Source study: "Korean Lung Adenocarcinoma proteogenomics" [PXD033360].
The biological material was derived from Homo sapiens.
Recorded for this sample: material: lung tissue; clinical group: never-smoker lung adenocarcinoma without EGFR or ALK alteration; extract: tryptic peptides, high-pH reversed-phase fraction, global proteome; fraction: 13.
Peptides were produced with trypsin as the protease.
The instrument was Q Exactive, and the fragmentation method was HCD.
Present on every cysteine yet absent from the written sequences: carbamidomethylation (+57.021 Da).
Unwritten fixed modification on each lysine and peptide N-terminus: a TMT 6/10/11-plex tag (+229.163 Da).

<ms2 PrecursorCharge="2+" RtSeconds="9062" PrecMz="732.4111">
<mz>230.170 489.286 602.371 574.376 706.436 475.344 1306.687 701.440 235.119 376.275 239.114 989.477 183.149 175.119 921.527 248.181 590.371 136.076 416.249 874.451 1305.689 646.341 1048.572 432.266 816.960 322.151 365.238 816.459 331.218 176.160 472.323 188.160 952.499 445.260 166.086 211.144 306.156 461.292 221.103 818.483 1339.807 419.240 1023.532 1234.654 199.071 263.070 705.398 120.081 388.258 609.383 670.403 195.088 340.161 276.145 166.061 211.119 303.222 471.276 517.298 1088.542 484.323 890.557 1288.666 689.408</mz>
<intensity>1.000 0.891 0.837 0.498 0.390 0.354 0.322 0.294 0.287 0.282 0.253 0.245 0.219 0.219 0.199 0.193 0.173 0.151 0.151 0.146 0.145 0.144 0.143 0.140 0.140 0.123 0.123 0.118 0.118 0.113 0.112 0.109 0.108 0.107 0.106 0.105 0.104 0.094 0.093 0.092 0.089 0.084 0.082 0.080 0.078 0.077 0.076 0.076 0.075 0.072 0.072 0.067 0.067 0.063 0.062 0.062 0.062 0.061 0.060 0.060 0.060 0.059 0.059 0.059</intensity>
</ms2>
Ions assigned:
230.170	tag ion
376.275	y1
388.258	a1
416.249	b1
475.344	y2
517.298	b2
590.371	y3
646.341	b3
705.398	y4
818.483	y5
874.451	b5
989.477	b6
1048.572	y7
1088.542	b7
Candidates:
  WTELDDVK (confidence 0.99)
Monoisotopic mass: 1462.8073 Da | Explained intensity: 27% | Bonds covered: 7 of 7 | Source protein: Collagen alpha-1(XVII) chain (COL17A1, Q9UMD9) | Position in protein: 155-162 | Neutral mass: 1462.808 Da